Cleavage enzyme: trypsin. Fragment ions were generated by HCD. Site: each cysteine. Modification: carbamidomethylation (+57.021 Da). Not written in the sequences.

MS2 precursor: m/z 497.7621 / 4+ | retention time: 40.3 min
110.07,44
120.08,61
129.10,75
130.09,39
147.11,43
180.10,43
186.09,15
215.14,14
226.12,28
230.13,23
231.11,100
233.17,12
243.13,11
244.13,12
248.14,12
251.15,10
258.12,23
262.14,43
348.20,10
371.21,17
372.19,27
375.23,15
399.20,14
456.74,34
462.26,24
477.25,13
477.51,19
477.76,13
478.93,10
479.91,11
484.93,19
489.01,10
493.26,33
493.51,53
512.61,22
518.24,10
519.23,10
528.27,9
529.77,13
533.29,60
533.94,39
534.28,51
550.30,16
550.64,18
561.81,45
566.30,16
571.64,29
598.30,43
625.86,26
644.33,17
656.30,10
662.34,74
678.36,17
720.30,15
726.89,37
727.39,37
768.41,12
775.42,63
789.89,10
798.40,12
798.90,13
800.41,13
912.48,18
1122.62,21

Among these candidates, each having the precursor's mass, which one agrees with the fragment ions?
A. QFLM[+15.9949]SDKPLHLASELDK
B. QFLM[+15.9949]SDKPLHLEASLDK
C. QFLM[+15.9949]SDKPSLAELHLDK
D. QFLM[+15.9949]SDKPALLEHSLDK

B = QFLM[+15.9949]SDKPLHLEASLDK. Compare the matched b and y ions: 15 for A, 17 for B, 11 for C and 13 for D.

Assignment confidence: 99%
Fragment annotation: y1-H2O (129.10), y6 (662.34), y7 (775.42), imm. F (120.08), y5 (533.29), parent-NH3^4 (493.51), y14^3+i (534.28), y10^2 (561.81), imm. H (110.07), y1 (147.11), b10-H2O^2 (598.30), y2 (262.14), y1-NH3 (130.09), y14^3 (533.94), y13^2+i (727.39), y13^2 (726.89), y8^2 (456.74), parent-H2O^4 (493.26), y15^3 (571.64), b3-NH3 (372.19), y11^2 (625.86), y4 (462.26), b2-H2O (258.12), y10 (1122.62), y13^3 (484.93), y8 (912.48), b3-H2O (371.21), y6-H2O (644.33), y3 (375.23), int(LE-CO) (215.14), b14-NH3^2 (798.90), b9-H2O^2 (529.77), y14^2 (800.41), y2-H2O (244.13), b14-H2O^2 (798.40), a2 (248.14), y14-CH4SO^2 (768.41), int(LE) (243.13), int(PLH) (348.20), b4-NH3 (519.23), int(LH) (251.15), b4-H2O (518.24)